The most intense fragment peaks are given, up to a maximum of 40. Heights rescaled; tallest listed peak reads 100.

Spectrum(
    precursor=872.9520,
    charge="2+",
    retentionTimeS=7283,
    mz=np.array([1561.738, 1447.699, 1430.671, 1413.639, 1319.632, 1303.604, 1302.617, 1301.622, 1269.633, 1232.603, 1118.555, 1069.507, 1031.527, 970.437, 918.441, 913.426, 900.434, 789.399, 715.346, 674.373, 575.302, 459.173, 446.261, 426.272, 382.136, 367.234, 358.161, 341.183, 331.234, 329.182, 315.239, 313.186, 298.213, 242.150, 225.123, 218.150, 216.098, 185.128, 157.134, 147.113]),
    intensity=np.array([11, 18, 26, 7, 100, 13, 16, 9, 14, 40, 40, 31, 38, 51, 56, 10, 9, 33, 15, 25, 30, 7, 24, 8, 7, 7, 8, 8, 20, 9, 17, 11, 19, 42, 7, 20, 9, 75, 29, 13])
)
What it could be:
#1 LALQSNSLEDVEDLAK [high]
Mods: none | Monoisotopic mass: 1743.8891 Da | Precursor mass error: +0.2 ppm | Matched intensity: 80% | Cleavages seen: 14 of 15 | Residues whose order the peaks leave open: L1-A2
Explained peaks: 147.113 y1; 157.134 a2; 185.128 b2; 216.098 int QS; 218.150 y2; 242.150 int LQ; 298.213 b3; 313.186 int ALQ; 329.182 int LQS; 331.234 y3; 358.161 int LED; 426.272 b4; 446.261 y4; 459.173 int DVED; 575.302 y5; 674.373 y6; 715.346 y13-H2O++; 789.399 y7; 900.434 y8-H2O; 918.441 y8; 1031.527 y9; 1118.555 y10; 1232.603 y11; 1301.622 y12-H2O; 1302.617 y12-NH3; 1319.632 y12; 1430.671 y13-NH3; 1447.699 y13

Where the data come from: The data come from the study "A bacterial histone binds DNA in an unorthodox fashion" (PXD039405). Sample details: organism: Bdellovibrio bacteriovorus; material: cells; extract: whole cell extract; method: Q Exactive, HCD, 120 min gradient. The proteins had been digested by trypsin. The experiment used HCD for fragmentation.